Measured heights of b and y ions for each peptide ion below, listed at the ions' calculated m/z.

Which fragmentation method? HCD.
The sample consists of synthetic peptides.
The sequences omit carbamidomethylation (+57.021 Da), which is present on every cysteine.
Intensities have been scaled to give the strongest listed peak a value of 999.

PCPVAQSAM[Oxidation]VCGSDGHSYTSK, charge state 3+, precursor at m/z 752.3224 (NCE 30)
147.113 (65) (y1)
234.145 (87) (y2)
258.091 (999) (b2)
335.193 (136) (y3)
355.143 (27) (b3)
454.212 (129) (b4)
498.256 (87) (y4)
519.728 (46) (y10 2+)
525.249 (75) (b5)
585.288 (142) (y5)
599.743 (112) (y11 2+)
649.278 (57) (y12 2+)
653.308 (118) (b6)
722.795 (55) (y13 2+)
740.340 (35) (b7)
758.314 (21) (y14 2+)
779.368 (148) (y7)
801.830 (84) (y15 2+)
811.377 (83) (b8)
865.859 (46) (y16 2+)
901.378 (190) (y17 2+)
950.912 (44) (y18 2+)
958.412 (159) (b9)
981.427 (96) (y9)
999.438 (556) (y19 2+)
1038.449 (265) (y10)
1057.480 (49) (b10)
1079.453 (24) (y20 2+)
1198.479 (275) (y11)
1297.548 (129) (y12)
1444.583 (38) (y13)
1515.620 (25) (y14)
1602.652 (45) (y15)

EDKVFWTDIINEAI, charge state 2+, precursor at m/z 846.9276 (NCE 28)
132.102 (685) (y1)
203.139 (873) (y2)
373.172 (281) (b3)
446.225 (546) (y4)
472.240 (665) (b4)
511.235 (487) (b8 2+)
559.309 (187) (y5)
567.777 (289) (b9 2+)
619.309 (783) (b5)
624.319 (260) (b10 2+)
681.340 (233) (b11 2+)
745.862 (787) (b12 2+)
805.388 (758) (b6)
906.436 (390) (b7)
1021.463 (599) (b8)
1134.547 (999) (b9)
1247.631 (708) (b10)
1361.674 (267) (b11)

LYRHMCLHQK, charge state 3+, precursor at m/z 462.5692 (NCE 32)
147.113 (556) (y1)
217.132 (18) (b3 2+)
275.171 (298) (y2)
277.155 (47) (b2)
285.661 (231) (b4 2+)
343.176 (392) (y5 2+)
351.181 (117) (b5 2+)
408.696 (148) (y6 2+)
412.230 (376) (y3)
431.197 (588) (b6 2+)
433.256 (429) (b3)
477.226 (135) (y7 2+)
487.739 (238) (b7 2+)
525.314 (183) (y4)
555.276 (426) (y8 2+)
556.268 (534) (b8 2+)
570.315 (723) (b4)
620.297 (272) (b9 2+)
636.808 (999) (y9 2+)
685.345 (388) (y5)
701.355 (200) (b5)
816.385 (165) (y6)
861.386 (363) (b6)
953.444 (77) (y7)
974.470 (710) (b7)
1111.529 (90) (b8)

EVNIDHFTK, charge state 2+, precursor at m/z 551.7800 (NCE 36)
147.113 (488) (y1)
229.118 (330) (b2)
248.160 (349) (y2)
343.161 (245) (b3)
380.703 (94) (y6 2+)
395.229 (603) (y3)
437.725 (145) (y7 2+)
487.259 (70) (y8 2+)
532.288 (855) (y4)
647.315 (999) (y5)
708.331 (53) (b6)
760.399 (369) (y6)
855.400 (33) (b7)
874.442 (909) (y7)
973.510 (52) (y8)

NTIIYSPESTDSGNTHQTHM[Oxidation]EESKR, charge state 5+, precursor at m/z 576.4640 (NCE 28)
175.119 (174) (y1)
216.098 (177) (b2)
329.182 (326) (b3)
442.266 (157) (b4)
467.218 (91) (y11 3+)
553.250 (389) (y14 3+)
591.592 (754) (y15 3+)
625.275 (344) (y16 3+)
654.285 (999) (y17 3+)
700.323 (197) (y11 2+)
729.650 (634) (y19 3+)
785.855 (130) (y13 2+)
829.371 (243) (y14 2+)
886.884 (186) (y15 2+)
980.924 (118) (y17 2+)

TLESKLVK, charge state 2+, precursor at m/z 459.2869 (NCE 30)
147.113 (176) (y1)
215.139 (369) (b2)
246.181 (66) (y2)
344.182 (31) (b3)
352.221 (21) (y6 2+)
359.265 (75) (y3)
408.763 (181) (y7 2+)
431.214 (9) (b4)
487.360 (38) (y4)
559.309 (18) (b5)
574.392 (261) (y5)
672.393 (50) (b6)
703.435 (999) (y6)
771.461 (34) (b7)
816.519 (82) (y7)

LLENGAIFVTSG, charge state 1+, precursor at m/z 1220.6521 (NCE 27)
227.175 (67) (b2)
264.119 (95) (y3)
363.187 (36) (y4)
470.261 (100) (b4)
510.256 (205) (y5)
527.282 (91) (b5)
598.320 (999) (b6)
623.340 (119) (y6)
694.377 (598) (y7)
711.404 (679) (b7)
751.398 (44) (y8)
858.472 (594) (b8)
865.441 (32) (y9)
957.540 (541) (b9)
994.484 (38) (y10)
1058.588 (154) (b10)

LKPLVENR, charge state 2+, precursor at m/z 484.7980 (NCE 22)
242.186 (338) (b2)
289.162 (13) (y2)
364.208 (356) (y6 2+)
418.204 (14) (y3)
428.256 (34) (y7 2+)
517.273 (20) (y4)
551.392 (3) (b5)
630.357 (19) (y5)
727.410 (999) (y6)

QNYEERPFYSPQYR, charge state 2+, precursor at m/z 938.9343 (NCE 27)
175.119 (324) (y1)
243.109 (56) (b2)
563.294 (97) (y4)
607.309 (894) (y9 2+)
650.326 (85) (y5)
671.831 (999) (y10 2+)
817.884 (162) (y12 2+)
820.358 (317) (b6)
874.905 (62) (y13 2+)
1057.510 (850) (y8)
1314.575 (82) (b10)

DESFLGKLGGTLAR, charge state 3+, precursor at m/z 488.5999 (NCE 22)
175.119 (6) (y1)
230.648 (5) (y4 2+)
245.077 (279) (b2)
246.156 (11) (y2)
259.158 (2) (y5 2+)
332.109 (78) (b3)
344.211 (9) (y7 2+)
359.240 (16) (y3)
389.193 (5) (b7 2+)
408.259 (22) (y8 2+)
436.769 (269) (y9 2+)
460.288 (10) (y4)
474.245 (4) (b9 2+)
479.177 (20) (b4)
493.311 (346) (y10 2+)
517.309 (33) (y5)
566.846 (284) (y11 2+)
574.331 (96) (y6)
592.261 (21) (b5)
610.362 (999) (y12 2+)
649.283 (2) (b6)
674.883 (31) (y13 2+)
687.415 (57) (y7)
777.378 (11) (b7)
815.510 (2) (y8)
872.531 (13) (y9)
890.462 (6) (b8)
947.483 (2) (b9)
985.615 (2) (y10)